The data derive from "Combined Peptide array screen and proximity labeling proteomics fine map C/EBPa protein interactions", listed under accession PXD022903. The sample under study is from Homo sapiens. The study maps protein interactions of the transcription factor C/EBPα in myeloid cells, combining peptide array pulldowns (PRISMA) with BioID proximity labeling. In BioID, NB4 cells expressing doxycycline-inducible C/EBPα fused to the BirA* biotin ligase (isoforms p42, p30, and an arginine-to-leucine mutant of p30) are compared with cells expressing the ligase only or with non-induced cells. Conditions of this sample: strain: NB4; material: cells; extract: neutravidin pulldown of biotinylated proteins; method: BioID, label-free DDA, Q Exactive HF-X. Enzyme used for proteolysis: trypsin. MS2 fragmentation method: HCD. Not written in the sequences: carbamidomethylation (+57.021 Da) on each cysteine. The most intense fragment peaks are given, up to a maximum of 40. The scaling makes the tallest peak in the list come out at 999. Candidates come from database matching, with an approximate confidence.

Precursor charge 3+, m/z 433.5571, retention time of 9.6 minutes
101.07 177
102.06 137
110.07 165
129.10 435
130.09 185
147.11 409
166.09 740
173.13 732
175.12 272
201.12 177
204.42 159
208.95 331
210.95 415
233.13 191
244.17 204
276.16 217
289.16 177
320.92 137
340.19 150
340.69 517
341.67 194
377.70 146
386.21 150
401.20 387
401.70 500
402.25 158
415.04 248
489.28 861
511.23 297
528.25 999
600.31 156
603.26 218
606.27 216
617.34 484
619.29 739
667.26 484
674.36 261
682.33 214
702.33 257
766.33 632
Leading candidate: QRENPGQSLNR [99%]
Modified residues: none; Chemical formula: C51H87N21O19; Theoretical neutral mass: 1297.6487 Da; Source protein: Homeobox protein cut-like 1 (CUX1, P39880); Location: 630-640; Species: Homo sapiens; Residues the ladder does not order: Q1-N4
Labelled peaks: a1 at 101.07; imm E at 102.06; y1 at 175.12; y2 at 289.16; b6++ at 341.67; y7-NH3++ at 377.70; y7++ at 386.21; y3 at 402.25; y4 at 489.28; b4-NH3 at 511.23; b4 at 528.25; y5-NH3 at 600.31; y5 at 617.34; y6 at 674.36; b6 at 682.33